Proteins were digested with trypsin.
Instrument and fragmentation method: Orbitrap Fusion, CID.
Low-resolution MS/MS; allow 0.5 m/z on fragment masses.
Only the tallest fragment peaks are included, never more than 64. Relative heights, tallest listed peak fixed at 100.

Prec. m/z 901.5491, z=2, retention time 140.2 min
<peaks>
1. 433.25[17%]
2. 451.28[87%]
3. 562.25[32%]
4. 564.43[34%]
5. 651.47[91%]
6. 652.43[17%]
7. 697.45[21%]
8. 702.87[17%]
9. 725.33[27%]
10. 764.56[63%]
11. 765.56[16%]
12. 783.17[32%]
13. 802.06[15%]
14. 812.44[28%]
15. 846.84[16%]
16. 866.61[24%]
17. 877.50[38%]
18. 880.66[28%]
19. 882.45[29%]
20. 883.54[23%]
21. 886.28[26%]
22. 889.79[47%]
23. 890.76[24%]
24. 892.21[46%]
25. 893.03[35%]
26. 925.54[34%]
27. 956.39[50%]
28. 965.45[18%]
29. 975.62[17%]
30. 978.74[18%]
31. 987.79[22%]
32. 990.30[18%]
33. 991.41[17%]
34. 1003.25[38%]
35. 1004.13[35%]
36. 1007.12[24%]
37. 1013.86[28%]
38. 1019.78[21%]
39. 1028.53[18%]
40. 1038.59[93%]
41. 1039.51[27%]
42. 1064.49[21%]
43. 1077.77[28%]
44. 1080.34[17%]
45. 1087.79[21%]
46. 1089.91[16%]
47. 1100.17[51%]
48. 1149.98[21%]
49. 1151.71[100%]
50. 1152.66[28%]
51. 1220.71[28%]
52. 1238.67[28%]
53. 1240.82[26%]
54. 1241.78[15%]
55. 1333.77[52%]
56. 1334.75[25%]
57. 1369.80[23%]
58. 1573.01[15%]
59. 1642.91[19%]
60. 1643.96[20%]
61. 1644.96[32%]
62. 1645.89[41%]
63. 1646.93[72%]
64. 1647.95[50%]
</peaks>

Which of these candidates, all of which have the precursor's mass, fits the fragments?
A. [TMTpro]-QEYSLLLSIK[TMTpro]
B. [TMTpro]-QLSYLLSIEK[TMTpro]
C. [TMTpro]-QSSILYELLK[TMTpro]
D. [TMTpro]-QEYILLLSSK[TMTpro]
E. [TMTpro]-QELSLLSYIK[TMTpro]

Candidate A. b and y ions matched: 17 for A, 4 for B, 5 for C, 8 for D and 7 for E.

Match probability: 99%
Fragment annotation: 433.25 (b1); 451.28 (y1); 562.25 (b2); 564.43 (y2); 651.47 (y3); 652.43 (y3 M+1); 697.45 (a3); 725.33 (b3); 764.56 (y4); 765.56 (y4 M+1); 812.44 (b4); 877.50 (y5); 925.54 (b5); 1038.59 (b6); 1039.51 (b6 M+1); 1077.77 (y7); 1151.71 (b7); 1152.66 (b7 M+1); 1220.71 (b8-H2O); 1238.67 (b8); 1240.82 (y8); 1241.78 (y8 M+1); 1333.77 (b9-H2O); 1369.80 (y9)